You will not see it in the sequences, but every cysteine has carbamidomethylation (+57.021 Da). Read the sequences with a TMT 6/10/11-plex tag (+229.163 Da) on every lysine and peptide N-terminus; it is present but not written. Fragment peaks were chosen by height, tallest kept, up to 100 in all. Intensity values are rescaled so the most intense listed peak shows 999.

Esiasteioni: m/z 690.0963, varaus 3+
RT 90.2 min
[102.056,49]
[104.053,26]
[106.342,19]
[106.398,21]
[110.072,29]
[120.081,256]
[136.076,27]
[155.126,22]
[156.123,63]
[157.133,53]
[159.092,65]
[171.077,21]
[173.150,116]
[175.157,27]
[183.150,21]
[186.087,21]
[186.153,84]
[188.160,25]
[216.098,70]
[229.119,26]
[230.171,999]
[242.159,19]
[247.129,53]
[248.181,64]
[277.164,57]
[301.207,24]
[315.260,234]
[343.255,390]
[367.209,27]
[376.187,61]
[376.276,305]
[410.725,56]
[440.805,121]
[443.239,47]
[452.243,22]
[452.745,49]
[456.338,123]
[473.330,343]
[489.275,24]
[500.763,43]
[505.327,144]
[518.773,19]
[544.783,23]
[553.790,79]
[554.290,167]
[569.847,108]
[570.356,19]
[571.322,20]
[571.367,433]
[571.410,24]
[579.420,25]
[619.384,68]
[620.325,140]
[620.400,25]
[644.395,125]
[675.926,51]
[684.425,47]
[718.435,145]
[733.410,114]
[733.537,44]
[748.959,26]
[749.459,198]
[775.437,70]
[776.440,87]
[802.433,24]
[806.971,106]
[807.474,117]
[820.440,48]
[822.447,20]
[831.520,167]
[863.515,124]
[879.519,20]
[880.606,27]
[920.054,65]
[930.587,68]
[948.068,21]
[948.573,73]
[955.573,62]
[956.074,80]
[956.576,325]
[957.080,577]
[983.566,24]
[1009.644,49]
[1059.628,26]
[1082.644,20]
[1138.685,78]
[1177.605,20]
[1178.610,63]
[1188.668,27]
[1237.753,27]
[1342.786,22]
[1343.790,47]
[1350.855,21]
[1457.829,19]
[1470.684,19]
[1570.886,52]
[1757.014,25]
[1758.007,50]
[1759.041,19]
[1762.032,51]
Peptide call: IIDFLVEEFKK
Conf.: secure
Elemental formula: C91[13C]12H165N16[15N]3O24; Mass error: +4.0 ppm; Intensity explained: 52%; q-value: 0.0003; Observed mass: 2067.267 Da; Stretches of unproven order: none
Annotated peaks:
* 376.276 = y1
* 733.537 = y2
* 880.606 = y3
* 440.805 = y3 2+
* 1009.644 = y4
* 505.327 = y4 2+
* 1138.685 = y5
* 569.847 = y5 2+
* 1237.753 = y6
* 619.384 = y6 2+
* 675.926 = y7 2+
* 749.459 = y8 2+
* 806.971 = y9 2+
* 863.515 = y10 2+
* 343.255 = b1
* 456.338 = b2
* 571.367 = b3
* 718.435 = b4
* 831.520 = b5
* 930.587 = b6
* 1059.628 = b7
* 1188.668 = b8
* 315.260 = a1
* 684.425 = prec-NH3 3+
* 376.187 = int IDF
* 489.275 = int IDFL
* 102.056 = imm. E
* 120.081 = imm. F
* 230.171 = intact tag
* 807.474 = y9 2+ iso1
Another precursor seems to contribute: AFGDLSTNAAIMGNPK (3+), giving y2 473.330, b4 620.325, y4 644.395, b5 733.410, y5 775.437, b6 820.440, b10 1177.605

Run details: Enzyme used for proteolysis: trypsin. The spectra come from Q Exactive, and fragmentation was by HCD.